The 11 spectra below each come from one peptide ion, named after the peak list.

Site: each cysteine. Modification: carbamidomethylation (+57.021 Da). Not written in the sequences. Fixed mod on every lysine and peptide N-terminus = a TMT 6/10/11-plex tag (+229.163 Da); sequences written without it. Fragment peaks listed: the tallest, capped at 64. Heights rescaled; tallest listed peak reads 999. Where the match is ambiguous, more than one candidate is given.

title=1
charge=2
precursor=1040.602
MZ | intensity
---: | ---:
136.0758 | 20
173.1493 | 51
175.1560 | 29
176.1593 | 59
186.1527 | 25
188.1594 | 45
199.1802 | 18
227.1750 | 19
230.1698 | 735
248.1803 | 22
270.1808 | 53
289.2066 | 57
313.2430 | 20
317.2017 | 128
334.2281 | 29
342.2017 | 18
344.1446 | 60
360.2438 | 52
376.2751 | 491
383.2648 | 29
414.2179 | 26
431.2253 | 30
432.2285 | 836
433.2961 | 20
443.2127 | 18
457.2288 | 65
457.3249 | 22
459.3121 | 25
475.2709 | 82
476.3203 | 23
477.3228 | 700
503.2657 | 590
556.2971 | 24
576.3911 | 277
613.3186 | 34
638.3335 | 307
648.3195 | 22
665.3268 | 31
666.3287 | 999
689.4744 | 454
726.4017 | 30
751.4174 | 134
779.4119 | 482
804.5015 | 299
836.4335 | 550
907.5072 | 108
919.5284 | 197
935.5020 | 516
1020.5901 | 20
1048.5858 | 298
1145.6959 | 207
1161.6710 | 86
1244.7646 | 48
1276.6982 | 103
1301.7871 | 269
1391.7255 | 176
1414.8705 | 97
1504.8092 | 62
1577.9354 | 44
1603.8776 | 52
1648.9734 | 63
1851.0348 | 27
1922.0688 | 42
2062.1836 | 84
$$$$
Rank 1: SDAYIGVLIDDLVTK (prob. 99%)
Modified residues: only the fixed ones
Theoretical neutral mass: 2079.1869 Da
Explained intensity: 93%
Bonds covered: 14 of 14
Protein: tRNA uridine 5-carboxymethylaminomethyl modification enzyme MnmG (mnmG, P64229)
Location: 403-417
Precursor neutral mass: 2079.189 Da
Residues whose order the peaks leave open: none
Explained peaks: 136.0758 imm. Y, 199.1802 internal LI-CO, 227.1750 internal LI, 230.1698 cleaved tag, 270.1808 internal IGV, 289.2066 a1+, 317.2017 b1+, 342.2017 internal LID, 344.1446 internal IDD, 376.2751 y1+, 383.2648 internal IGVL, 414.2179 b2-H2O+, 432.2285 b2+, 443.2127 internal DDLV, 457.2288 internal LIDD, 459.3121 y2-H2O+, 475.2709 a3+, 477.3228 y2+, 503.2657 b3+, 576.3911 y3+, 638.3335 a4+, 648.3195 b4-H2O+, 666.3287 b4+, 689.4744 y4+, 751.4174 a5+, 779.4119 b5+, 804.5015 y5+, 836.4335 b6+, 907.5072 a7+, 919.5284 y6+, 935.5020 b7+, 1020.5901 a8+, 1048.5858 b8+, 1145.6959 y8+, 1161.6710 b9+, 1244.7646 y9+, 1276.6982 b10+, 1301.7871 y10+, 1391.7255 b11+, 1414.8705 y11+, 1504.8092 b12+, 1577.9354 y12+, 1603.8776 b13+, 1648.9734 y13+

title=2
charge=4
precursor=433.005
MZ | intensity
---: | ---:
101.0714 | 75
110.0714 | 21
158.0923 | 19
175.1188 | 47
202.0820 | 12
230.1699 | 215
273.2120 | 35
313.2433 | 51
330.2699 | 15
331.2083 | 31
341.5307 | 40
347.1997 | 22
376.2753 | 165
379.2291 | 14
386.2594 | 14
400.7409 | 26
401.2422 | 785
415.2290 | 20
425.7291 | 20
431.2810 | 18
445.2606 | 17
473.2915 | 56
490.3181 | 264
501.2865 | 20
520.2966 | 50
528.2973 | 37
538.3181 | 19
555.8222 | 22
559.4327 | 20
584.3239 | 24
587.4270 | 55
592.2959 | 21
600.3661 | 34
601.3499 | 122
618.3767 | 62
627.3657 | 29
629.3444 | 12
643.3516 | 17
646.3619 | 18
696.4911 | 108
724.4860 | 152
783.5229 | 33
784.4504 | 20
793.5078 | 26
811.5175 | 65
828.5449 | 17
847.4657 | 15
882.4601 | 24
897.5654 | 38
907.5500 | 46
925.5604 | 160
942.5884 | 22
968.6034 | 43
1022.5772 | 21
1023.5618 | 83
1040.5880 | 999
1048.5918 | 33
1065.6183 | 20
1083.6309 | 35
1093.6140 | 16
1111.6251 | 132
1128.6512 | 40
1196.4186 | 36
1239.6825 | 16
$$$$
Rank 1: KHSNDAQNK (prob. 99%)
Modified residues: only the fixed ones
Theoretical neutral mass: 1727.9887 Da
Explained intensity: 64%
Bonds covered: 8 of 8
Precursor neutral mass: 1727.991 Da
Residues whose order the peaks leave open: none
Explained peaks: 101.0714 imm. Q, 110.0714 imm. H, 202.0820 internal SN, 230.1699 cleaved tag, 376.2753 y1+, 473.2915 y2-NH3+, 490.3181 y2+, 559.4327 a1+, 587.4270 b1+, 600.3661 y3-H2O+, 601.3499 y3-NH3+, 618.3767 y3+, 696.4911 a2+, 724.4860 b2+, 783.5229 a3+, 793.5078 b3-H2O+, 811.5175 b3+, 897.5654 a4+, 907.5500 b4-H2O+, 925.5604 b4+, 1022.5772 b5-H2O+, 1023.5618 b5-NH3+, 1040.5880 b5+, 1083.6309 a6+, 1093.6140 b6-H2O+, 1111.6251 b6+, 1239.6825 b7+

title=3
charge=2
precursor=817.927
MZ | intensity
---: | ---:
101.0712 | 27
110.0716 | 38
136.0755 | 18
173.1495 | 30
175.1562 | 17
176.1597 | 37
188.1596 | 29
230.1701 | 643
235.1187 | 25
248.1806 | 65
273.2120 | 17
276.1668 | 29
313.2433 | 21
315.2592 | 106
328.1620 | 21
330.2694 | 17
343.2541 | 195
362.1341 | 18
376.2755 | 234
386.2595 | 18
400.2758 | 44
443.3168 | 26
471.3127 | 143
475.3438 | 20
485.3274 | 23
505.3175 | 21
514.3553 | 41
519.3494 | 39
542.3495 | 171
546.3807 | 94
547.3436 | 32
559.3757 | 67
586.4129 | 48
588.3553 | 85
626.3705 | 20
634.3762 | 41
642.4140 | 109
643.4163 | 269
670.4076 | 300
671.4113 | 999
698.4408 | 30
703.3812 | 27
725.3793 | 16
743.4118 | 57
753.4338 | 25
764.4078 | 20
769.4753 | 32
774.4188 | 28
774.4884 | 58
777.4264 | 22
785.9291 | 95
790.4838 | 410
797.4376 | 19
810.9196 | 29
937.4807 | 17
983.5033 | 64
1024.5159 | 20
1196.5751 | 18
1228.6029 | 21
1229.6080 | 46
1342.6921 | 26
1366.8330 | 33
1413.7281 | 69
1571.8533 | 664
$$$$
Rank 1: LGFSYADM[+15.9949]EK (prob. 90%)
Modified residues: oxidation on M8
Theoretical neutral mass: 1633.8427 Da
Explained intensity: 29%
Bonds covered: 8 of 9
Precursor neutral mass: 1633.839 Da
Residues whose order the peaks leave open: A6-D7
Explained peaks: 136.0755 imm. Y, 230.1701 cleaved tag, 315.2592 a1+, 343.2541 b1+, 376.2755 y1+, 400.2758 b2+, 505.3175 y2+, 519.3494 a3+, 547.3436 b3+, 588.3553 y3-CH4SO+, 634.3762 b4+, 703.3812 y4-CH4SO+, 774.4188 y5-CH4SO+, 785.9291 prec-CH4SO++, 797.4376 b5+, 937.4807 y6-CH4SO+, 983.5033 b7+, 1024.5159 y7-CH4SO+, 1228.6029 y9-CH4SO+

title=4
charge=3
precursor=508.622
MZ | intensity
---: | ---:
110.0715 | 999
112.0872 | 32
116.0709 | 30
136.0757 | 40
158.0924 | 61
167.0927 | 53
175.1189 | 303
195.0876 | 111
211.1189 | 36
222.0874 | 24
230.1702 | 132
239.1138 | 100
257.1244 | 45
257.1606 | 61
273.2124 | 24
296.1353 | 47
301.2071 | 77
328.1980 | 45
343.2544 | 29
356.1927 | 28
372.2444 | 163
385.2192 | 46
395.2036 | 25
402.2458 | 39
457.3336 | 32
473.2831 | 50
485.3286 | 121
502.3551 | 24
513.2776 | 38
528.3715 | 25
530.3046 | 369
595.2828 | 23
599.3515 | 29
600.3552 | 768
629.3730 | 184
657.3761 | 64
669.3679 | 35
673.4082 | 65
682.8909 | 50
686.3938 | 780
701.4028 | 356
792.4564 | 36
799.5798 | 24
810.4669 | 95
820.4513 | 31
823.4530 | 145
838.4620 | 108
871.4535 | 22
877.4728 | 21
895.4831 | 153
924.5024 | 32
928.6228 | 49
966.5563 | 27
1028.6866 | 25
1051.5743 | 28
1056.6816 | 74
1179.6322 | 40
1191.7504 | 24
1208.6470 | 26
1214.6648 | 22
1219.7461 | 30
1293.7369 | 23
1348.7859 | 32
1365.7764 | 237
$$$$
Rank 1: AAIDTHGVGAGAVR (prob. 99%)
Modified residues: only the fixed ones
Theoretical neutral mass: 1522.8419 Da
Explained intensity: 85%
Bonds covered: 12 of 13
Protein: Putative pyridoxal phosphate-dependent acyltransferase (SAV0550, P60121)
Location: 66-79
Precursor neutral mass: 1522.844 Da
Residues whose order the peaks leave open: A12-V13
Explained peaks: 110.0715 imm. H, 112.0872 imm. R-NH3, 158.0924 y1-NH3+, 167.0927 internal HG-CO, 175.1189 y1+, 195.0876 internal HG, 211.1189 internal TH-CO, 230.1702 cleaved tag, 239.1138 internal TH, 257.1244 internal GAGA, 257.1606 y2-NH3+, 273.2124 a1+, 296.1353 internal THG, 301.2071 b1+, 328.1980 y3-NH3+, 372.2444 b2+, 385.2192 y4-NH3+, 395.2036 internal THGV, 402.2458 y4+, 457.3336 a3+, 473.2831 y5+, 485.3286 b3+, 513.2776 y6-NH3+, 530.3046 y6+, 600.3552 b4+, 629.3730 y7+, 669.3679 y8-NH3+, 673.4082 a5+, 686.3938 y8+, 701.4028 b5+, 810.4669 a6+, 820.4513 b6-H2O+, 823.4530 y9+, 838.4620 b6+, 877.4728 b7-H2O+, 895.4831 b7+, 924.5024 y10+, 1051.5743 b9+, 1179.6322 b11+

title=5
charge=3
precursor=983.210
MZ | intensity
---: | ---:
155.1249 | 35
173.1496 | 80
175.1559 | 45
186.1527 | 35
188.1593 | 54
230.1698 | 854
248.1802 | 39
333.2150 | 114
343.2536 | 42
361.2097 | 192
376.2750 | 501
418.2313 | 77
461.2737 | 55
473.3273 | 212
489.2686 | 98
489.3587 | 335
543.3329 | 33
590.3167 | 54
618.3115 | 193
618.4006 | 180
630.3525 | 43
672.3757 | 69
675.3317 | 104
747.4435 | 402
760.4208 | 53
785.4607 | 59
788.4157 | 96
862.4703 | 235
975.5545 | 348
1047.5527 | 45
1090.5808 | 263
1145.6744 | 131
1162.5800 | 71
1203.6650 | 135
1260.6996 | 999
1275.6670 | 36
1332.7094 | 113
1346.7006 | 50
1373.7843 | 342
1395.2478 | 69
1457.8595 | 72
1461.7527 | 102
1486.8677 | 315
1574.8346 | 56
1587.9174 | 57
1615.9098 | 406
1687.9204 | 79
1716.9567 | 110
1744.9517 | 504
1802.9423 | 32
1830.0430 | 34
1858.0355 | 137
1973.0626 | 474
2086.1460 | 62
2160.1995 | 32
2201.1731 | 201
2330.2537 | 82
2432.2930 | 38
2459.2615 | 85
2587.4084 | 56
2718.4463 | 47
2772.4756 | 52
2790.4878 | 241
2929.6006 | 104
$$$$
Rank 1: MGAEGIKDLLEEIDLDEELK (prob. 99%)
Modified residues: only the fixed ones
Theoretical neutral mass: 2946.6080 Da
Explained intensity: 84%
Bonds covered: 19 of 19
Precursor neutral mass: 2946.608 Da
Residues whose order the peaks leave open: none
Explained peaks: 230.1698 cleaved tag, 333.2150 a1+, 361.2097 b1+, 376.2750 y1+, 418.2313 b2+, 461.2737 a3+, 489.2686 b3+, 489.3587 y2+, 590.3167 a4+, 618.3115 b4+, 618.4006 y3+, 675.3317 b5+, 747.4435 y4+, 760.4208 a6+, 788.4157 b6+, 862.4703 y5+, 975.5545 y6+, 1090.5808 y7+, 1145.6744 b7+, 1203.6650 y8+, 1260.6996 b8+, 1332.7094 y9+, 1373.7843 b9+, 1461.7527 y10+, 1486.8677 b10+, 1574.8346 y11+, 1587.9174 a11+, 1615.9098 b11+, 1687.9204 y12+, 1716.9567 a12+, 1744.9517 b12+, 1802.9423 y13+, 1830.0430 a13+, 1858.0355 b13+, 1973.0626 b14+, 2086.1460 b15+, 2160.1995 y14+, 2201.1731 b16+, 2459.2615 b18+, 2587.4084 y19+

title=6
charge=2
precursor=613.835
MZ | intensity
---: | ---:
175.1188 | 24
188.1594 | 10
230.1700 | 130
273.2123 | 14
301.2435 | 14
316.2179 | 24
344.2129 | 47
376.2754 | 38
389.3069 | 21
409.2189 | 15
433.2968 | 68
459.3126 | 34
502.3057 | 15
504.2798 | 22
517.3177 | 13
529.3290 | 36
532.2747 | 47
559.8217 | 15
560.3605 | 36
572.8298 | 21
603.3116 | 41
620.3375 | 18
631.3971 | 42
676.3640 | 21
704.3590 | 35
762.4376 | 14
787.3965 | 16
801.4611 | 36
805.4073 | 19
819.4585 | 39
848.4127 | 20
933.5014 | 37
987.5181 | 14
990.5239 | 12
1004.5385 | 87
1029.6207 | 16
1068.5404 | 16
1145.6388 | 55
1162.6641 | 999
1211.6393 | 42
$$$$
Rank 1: NGMATM[+15.9949]K (prob. 90%)
Modified residues: oxidation on M6
Theoretical neutral mass: 1225.6565 Da
Explained intensity: 26%
Bonds covered: 5 of 6
Precursor neutral mass: 1225.655 Da
Residues whose order the peaks leave open: G2-M3
Explained peaks: 230.1700 cleaved tag, 316.2179 a1+, 344.2129 b1+, 376.2754 y1+, 459.3126 y2-CH4SO+, 504.2798 a3+, 532.2747 b3+, 560.3605 y3-CH4SO+, 603.3116 b4+, 631.3971 y4-CH4SO+, 676.3640 a5+, 704.3590 b5+, 762.4376 y5-CH4SO+, 787.3965 b6-CH4SO+, 819.4585 y6-CH4SO+

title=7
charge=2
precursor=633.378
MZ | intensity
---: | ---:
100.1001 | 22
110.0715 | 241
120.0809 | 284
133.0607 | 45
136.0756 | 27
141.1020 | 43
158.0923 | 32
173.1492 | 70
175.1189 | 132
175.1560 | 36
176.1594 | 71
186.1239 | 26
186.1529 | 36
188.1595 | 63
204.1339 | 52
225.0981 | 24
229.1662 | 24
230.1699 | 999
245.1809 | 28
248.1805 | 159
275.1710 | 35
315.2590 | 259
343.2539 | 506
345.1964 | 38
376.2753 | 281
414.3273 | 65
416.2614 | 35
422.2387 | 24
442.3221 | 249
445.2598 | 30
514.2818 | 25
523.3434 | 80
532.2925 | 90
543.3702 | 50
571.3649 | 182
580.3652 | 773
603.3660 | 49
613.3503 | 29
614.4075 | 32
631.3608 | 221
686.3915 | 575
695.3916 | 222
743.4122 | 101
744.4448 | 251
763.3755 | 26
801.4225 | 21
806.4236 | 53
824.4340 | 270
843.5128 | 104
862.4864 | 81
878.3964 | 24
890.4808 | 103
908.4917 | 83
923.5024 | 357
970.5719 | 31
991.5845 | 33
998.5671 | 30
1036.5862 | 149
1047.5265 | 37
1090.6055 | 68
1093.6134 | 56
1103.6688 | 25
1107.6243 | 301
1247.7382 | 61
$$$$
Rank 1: LVEDGFK (prob. 99%)
Modified residues: only the fixed ones
Theoretical neutral mass: 1264.7433 Da
Explained intensity: 64%
Bonds covered: 6 of 6
Protein: Diacetyl reductase [(S)-acetoin forming] (butA, P66775)
Location: 24-30
Precursor neutral mass: 1264.741 Da
Residues whose order the peaks leave open: none
Explained peaks: 120.0809 imm. F, 230.1699 cleaved tag, 315.2590 a1+, 343.2539 b1+, 376.2753 y1+, 414.3273 a2+, 442.3221 b2+, 523.3434 y2+, 543.3702 a3+, 571.3649 b3+, 580.3652 y3+, 686.3915 b4+, 695.3916 y4+, 743.4122 b5+, 806.4236 y5-H2O+, 824.4340 y5+, 862.4864 a6+, 890.4808 b6+, 923.5024 y6+

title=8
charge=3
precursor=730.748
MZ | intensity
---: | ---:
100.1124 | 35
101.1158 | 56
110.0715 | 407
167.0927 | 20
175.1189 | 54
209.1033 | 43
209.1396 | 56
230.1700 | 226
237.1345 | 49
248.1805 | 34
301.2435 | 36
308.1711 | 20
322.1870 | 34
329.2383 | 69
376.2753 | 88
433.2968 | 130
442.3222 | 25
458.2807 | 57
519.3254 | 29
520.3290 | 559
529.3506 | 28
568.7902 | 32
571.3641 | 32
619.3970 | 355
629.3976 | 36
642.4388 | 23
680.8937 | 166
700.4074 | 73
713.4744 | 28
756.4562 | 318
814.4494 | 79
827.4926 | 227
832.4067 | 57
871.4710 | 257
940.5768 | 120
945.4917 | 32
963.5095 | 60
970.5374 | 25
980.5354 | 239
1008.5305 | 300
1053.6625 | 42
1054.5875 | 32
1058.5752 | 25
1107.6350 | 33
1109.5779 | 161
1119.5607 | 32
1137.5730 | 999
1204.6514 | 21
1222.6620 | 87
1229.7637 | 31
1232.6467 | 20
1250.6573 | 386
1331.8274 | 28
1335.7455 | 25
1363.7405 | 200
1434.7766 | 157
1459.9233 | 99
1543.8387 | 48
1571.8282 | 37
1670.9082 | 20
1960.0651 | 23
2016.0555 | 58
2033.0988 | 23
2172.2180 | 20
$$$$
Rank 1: VELENGHEILAHVSGK (prob. 99%)
Modified residues: only the fixed ones
Theoretical neutral mass: 2189.2210 Da
Explained intensity: 84%
Bonds covered: 15 of 15
Protein: Translation initiation factor IF-1 (infA, P65118)
Location: 24-39
Precursor neutral mass: 2189.222 Da
Residues whose order the peaks leave open: none
Explained peaks: 110.0715 imm. H, 209.1033 internal AH, 209.1396 internal HV-CO, 230.1700 cleaved tag, 237.1345 internal HV, 301.2435 a1+, 308.1711 internal AHV, 322.1870 internal LAH, 329.2383 b1+, 376.2753 y1+, 433.2968 y2+, 458.2807 b2+, 520.3290 y3+, 571.3641 b3+, 619.3970 y4+, 700.4074 b4+, 756.4562 y5+, 814.4494 b5+, 827.4926 y6+, 871.4710 b6+, 940.5768 y7+, 980.5354 a7+, 1008.5305 b7+, 1053.6625 y8+, 1109.5779 a8+, 1119.5607 b8-H2O+, 1137.5730 b8+, 1222.6620 a9+, 1232.6467 b9-H2O+, 1250.6573 b9+, 1335.7455 a10+, 1363.7405 b10+, 1434.7766 b11+, 1543.8387 a12+, 1571.8282 b12+, 1670.9082 b13+

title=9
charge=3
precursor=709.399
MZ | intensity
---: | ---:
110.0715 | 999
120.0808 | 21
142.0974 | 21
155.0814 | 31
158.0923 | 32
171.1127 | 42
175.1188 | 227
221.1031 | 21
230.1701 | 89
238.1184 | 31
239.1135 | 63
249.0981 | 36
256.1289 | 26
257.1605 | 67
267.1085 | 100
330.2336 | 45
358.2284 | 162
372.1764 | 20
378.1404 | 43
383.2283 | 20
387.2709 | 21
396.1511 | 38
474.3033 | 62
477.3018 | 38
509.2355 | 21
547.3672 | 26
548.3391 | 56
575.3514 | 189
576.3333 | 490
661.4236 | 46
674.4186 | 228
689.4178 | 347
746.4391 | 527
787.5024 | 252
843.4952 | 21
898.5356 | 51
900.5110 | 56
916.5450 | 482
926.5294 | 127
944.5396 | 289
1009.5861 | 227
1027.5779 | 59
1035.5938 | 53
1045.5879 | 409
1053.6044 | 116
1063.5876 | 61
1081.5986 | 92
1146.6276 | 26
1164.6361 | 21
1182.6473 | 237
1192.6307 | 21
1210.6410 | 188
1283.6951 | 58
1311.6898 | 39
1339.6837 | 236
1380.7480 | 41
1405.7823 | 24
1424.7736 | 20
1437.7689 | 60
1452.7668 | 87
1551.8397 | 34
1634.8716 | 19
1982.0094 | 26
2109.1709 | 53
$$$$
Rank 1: QFALGPTHEELVTSIVR (prob. 99%)
Modified residues: only the fixed ones
Theoretical neutral mass: 2125.1734 Da
Explained intensity: 93%
Bonds covered: 14 of 16
Protein: Proline--tRNA ligase (proS, Q99UK9)
Location: 103-119
Precursor neutral mass: 2125.175 Da
Residues whose order the peaks leave open: F2-A3, I15-V16
Explained peaks: 110.0715 imm. H, 120.0808 imm. F, 155.0814 internal GP, 158.0923 y1-NH3+, 171.1127 internal LG, 175.1188 y1+, 221.1031 internal TH-H2O, 230.1701 cleaved tag, 238.1184 internal GPT-H2O, 239.1135 internal TH, 249.0981 internal HE-H2O, 256.1289 internal GPT, 257.1605 y2-NH3+, 267.1085 internal HE, 330.2336 a1+, 358.2284 b1+, 372.1764 internal EEL, 378.1404 internal HEE-H2O, 387.2709 y3+, 396.1511 internal HEE, 474.3033 y4+, 477.3018 a2+, 509.2355 internal HEEL, 548.3391 a3+, 575.3514 y5+, 576.3333 b3+, 661.4236 a4+, 674.4186 y6+, 689.4178 b4+, 746.4391 b5+, 787.5024 y7+, 843.4952 b6+, 898.5356 y8-H2O+, 916.5450 y8+, 926.5294 b7-H2O+, 944.5396 b7+, 1027.5779 y9-H2O+, 1045.5879 y9+, 1053.6044 a8+, 1063.5876 b8-H2O+, 1081.5986 b8+, 1164.6361 y10-H2O+, 1182.6473 y10+, 1192.6307 b9-H2O+, 1210.6410 b9+, 1283.6951 y11+, 1311.6898 a10+, 1339.6837 b10+, 1380.7480 y12+, 1424.7736 a11+, 1437.7689 y13+, 1452.7668 b11+, 1551.8397 b12+, 1634.8716 b13-H2O+

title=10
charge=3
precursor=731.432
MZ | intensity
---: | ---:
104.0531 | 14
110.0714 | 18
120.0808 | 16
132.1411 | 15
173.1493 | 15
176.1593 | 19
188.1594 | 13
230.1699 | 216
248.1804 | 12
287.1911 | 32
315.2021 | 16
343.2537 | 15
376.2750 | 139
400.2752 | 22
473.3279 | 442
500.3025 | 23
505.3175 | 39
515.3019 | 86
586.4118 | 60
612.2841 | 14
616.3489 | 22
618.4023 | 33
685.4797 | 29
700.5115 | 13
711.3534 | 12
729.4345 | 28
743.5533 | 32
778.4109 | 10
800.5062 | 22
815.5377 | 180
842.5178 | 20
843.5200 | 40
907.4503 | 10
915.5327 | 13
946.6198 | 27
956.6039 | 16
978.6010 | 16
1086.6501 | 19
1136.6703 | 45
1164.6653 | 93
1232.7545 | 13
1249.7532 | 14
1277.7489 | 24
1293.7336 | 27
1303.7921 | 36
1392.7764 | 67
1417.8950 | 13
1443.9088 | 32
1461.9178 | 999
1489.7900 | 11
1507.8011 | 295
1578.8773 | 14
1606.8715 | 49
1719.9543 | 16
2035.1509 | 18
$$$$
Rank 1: LKDYGELDDVLPK (prob. 99%)
Modified residues: only the fixed ones
Theoretical neutral mass: 2191.2709 Da
Explained intensity: 50%
Bonds covered: 11 of 12
Precursor neutral mass: 2191.274 Da
Residues whose order the peaks leave open: G5-E6
Explained peaks: 230.1699 cleaved tag, 343.2537 b1+, 376.2750 y1+, 473.3279 y2+, 586.4118 y3+, 685.4797 y4+, 700.5115 b2+, 800.5062 y5+, 815.5377 b3+, 915.5327 y6+, 978.6010 b4+, 1136.6703 a6+, 1164.6653 b6+, 1249.7532 a7+, 1277.7489 b7+, 1392.7764 b8+, 1489.7900 b9-H2O+, 1507.8011 b9+, 1578.8773 a10+, 1606.8715 b10+, 1719.9543 b11+

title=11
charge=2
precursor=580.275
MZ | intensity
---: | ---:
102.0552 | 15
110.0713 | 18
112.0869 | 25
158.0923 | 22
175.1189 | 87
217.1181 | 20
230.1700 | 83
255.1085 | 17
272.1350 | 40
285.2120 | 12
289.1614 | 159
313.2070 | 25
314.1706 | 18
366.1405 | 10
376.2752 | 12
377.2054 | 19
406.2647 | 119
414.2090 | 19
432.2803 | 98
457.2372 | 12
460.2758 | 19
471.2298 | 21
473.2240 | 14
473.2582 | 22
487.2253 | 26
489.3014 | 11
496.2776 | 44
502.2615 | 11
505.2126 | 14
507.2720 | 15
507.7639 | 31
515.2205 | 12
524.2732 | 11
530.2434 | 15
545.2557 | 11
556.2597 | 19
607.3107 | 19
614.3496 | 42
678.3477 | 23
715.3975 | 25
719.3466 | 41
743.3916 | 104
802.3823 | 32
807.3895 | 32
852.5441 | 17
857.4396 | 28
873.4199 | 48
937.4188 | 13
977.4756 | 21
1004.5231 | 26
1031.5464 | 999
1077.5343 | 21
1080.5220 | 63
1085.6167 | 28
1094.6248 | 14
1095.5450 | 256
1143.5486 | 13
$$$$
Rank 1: M[+15.9949]FM[+15.9949]AENR (prob. 90%)
Modified residues: oxidation on M1 and oxidation on M3
Theoretical neutral mass: 1158.5365 Da
Explained intensity: 22%
Bonds covered: 4 of 6
Protein: Heme oxygenase (staphylobilin-producing) 2 (isdI, Q99X56)
Location: 1-7
Precursor neutral mass: 1158.535 Da
Residues whose order the peaks leave open: M3-E5
Explained peaks: 102.0552 imm. E, 112.0869 imm. R-NH3, 158.0923 y1-NH3+, 175.1189 y1+, 230.1700 cleaved tag, 272.1350 y2-NH3+, 289.1614 y2+, 377.2054 b1+, 460.2758 b2-CH4SO+, 471.2298 y4-H2O+, 496.2776 a2+, 524.2732 b2+, 607.3107 b3-CH4SO+, 678.3477 b4-CH4SO+, 719.3466 y6-CH4SO+, 807.3895 b5-CH4SO+

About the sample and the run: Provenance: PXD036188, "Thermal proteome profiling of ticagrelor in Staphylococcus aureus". The sample was sourced from Staphylococcus aureus. Protease: trypsin. Acquisition instrument: Q Exactive.